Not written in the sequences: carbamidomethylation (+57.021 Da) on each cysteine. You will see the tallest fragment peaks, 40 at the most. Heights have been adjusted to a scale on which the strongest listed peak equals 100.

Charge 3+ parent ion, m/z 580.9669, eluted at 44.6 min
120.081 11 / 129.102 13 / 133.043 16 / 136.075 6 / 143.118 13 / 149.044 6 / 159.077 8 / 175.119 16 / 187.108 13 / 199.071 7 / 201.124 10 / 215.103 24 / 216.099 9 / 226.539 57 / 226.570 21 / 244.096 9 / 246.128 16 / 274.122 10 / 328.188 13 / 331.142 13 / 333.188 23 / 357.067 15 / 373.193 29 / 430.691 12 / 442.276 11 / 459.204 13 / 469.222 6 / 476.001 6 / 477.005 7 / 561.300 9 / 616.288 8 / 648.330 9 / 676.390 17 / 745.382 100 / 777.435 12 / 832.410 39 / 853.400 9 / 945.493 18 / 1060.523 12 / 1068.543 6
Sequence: AVCIASASGFTPHPVAR (prob. 90%)
Modified residues: only the fixed ones; Molecular formula: C76H121N23O22S; Matched intensity: 19%; Bond coverage: 6 of 16; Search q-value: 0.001; Observed mass: 1739.879 Da; Order taken from the database: A1-C3, I4-A7, S8-F10, P12-H13, P14-A16
Matched peaks: {"Imm-F": 120.08, "Imm-C(cam)": 133.04, "a2": 143.12, "y1": 175.12, "b3": 331.14, "y4": 442.28, "y11-H2O++": 561.30, "y6": 676.39, "y7": 777.44, "y10": 1068.54}
Looks chimeric with: VDLSPSLDGTR (2+, m/z 580.30): b2 215.10, b3 328.19, y3 333.19, y6 648.33, y7 745.38, y8 832.41, y9 945.49, y10 1060.52

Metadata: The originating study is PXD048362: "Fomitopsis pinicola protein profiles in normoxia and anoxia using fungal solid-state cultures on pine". The sample comes from Fomitopsis pinicola. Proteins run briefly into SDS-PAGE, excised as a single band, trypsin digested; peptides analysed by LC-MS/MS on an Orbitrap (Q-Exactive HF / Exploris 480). Enzyme: trypsin. Acquisition was done on Orbitrap Exploris 480.